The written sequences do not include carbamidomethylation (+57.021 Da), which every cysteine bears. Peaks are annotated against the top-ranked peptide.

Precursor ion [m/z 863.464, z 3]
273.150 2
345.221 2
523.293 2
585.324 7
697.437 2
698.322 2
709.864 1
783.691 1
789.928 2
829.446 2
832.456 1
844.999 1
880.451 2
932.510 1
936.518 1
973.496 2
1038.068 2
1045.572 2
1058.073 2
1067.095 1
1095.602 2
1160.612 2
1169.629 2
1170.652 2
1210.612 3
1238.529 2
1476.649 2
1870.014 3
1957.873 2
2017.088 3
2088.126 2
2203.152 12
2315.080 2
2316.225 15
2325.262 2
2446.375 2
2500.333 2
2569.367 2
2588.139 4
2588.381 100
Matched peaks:
  345.22 y3+ +GIR
  829.45 y14++
  1870.01 y16+ +LV
  2017.09 y17+ +F
  2088.13 y18+ +A
  2203.15 y19+ +D
  2316.23 y20+ +L
  832.46 b8+
  1058.07 b19++
  2588.38 precursor+
Likeliest peptide: SGKLDAFLVLEQLRCN[Deamidated]GVLEGIR
Match probability: 60%
Other possibilities: something unlisted (prob. 40%)

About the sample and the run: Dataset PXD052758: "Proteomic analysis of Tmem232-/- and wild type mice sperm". The sample was obtained from Mus musculus. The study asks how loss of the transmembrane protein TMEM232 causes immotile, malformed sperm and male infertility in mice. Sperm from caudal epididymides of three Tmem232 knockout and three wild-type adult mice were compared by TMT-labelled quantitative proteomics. Proteolysis was carried out with trypsin. Recorded on timsTOF Pro. Processing: isotope clusters collapsed and converted to charge 1; other peaks left as measured.